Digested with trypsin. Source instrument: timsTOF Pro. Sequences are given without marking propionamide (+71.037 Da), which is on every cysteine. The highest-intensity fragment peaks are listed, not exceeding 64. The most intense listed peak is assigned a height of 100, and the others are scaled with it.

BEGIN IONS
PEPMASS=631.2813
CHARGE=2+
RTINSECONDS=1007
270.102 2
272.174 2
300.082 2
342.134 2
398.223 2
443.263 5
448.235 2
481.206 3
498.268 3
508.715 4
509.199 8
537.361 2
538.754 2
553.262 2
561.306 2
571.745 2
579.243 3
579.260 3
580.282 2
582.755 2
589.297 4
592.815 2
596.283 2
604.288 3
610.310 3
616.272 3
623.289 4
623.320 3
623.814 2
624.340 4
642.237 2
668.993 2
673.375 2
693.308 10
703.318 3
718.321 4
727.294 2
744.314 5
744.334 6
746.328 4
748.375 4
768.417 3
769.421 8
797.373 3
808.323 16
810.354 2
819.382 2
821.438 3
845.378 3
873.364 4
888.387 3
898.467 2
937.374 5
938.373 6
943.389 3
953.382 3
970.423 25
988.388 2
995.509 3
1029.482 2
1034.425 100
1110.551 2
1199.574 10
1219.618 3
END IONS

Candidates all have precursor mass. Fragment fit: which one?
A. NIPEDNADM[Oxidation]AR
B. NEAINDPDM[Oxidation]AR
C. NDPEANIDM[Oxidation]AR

Answer: A
The counts of b and y ions that match are 5 for A, 0 for B and 0 for C.

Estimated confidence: 0.99
Labelled peaks:
mz,ion
579.260,y5
693.308,y6 +N
808.323,y7 +D
937.374,y8 +E
1034.425,y9 +P
744.334,y7-CH4SO
970.423,y9-CH4SO
508.715,y9-H2O++
509.199,y9-NH3++
342.134,int(PED)
642.237,int(PEDNAD)
938.373,y8 13C